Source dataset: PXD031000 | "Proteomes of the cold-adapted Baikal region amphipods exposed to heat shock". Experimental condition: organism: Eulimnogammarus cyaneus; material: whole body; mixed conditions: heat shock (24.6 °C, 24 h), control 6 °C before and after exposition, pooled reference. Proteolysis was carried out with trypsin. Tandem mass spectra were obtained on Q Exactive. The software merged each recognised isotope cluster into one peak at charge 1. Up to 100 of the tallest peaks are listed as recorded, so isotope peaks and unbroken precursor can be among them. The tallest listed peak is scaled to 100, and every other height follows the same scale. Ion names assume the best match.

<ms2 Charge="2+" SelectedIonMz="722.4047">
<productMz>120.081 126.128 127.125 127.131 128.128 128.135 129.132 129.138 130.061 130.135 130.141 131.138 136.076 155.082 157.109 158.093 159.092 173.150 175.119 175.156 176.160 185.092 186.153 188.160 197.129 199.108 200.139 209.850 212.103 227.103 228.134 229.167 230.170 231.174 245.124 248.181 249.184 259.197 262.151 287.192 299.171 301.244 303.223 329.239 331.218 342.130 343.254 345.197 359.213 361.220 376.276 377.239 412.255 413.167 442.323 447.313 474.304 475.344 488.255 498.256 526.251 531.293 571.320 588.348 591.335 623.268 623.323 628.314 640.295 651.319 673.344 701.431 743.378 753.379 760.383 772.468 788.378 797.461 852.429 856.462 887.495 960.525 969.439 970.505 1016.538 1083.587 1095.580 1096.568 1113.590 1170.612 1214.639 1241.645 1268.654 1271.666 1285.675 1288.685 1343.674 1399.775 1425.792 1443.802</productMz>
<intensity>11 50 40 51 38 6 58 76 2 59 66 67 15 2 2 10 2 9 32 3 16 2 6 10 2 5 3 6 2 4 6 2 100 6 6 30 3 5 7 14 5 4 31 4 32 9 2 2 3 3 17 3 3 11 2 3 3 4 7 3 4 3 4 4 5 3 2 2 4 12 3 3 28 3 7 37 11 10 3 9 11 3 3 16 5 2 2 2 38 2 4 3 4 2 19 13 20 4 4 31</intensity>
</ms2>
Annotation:
175.119 y1 +R
262.151 y2 +S
361.220 y3 +V
474.304 y4 +L
588.348 y5 +N
701.431 y6 +I
772.468 y7 +A
887.495 y8 +D
1016.538 y9 +E
1113.590 y10 +P
331.218 b1 +[+229.1629]-T
743.378 b5
856.462 b6 +I
970.505 b7 +N
1083.587 b8 +L
157.109 y1-H2O
158.093 y1-NH3
245.124 y2-NH3
571.320 y5-NH3
1095.580 y10-H2O
1096.568 y10-NH3
303.223 a1
1443.802 precursor
299.171 int AIN
342.130 int PED
412.255 int AINL
413.167 int PEDA
526.251 int PEDAI
640.295 int PEDAIN
230.170 tag ion
126.128 reporter
127.125 reporter
127.131 reporter
128.128 reporter
128.135 reporter
129.132 reporter
129.138 reporter
130.135 reporter
130.141 reporter
131.138 reporter
231.174 tag ion iso1
Match: [+229.1629]-TPEDAINLVSR (near certain, 99%)
PTMs: a TMT 6/10/11-plex tag on the N-terminus | Formula: C59[13C]4H107N16[15N]O21 | Error: +1.1 ppm | Matched intensity: 73% | Cleavages seen: 10 of 10 | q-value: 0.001 | Neutral mass: 1442.795 Da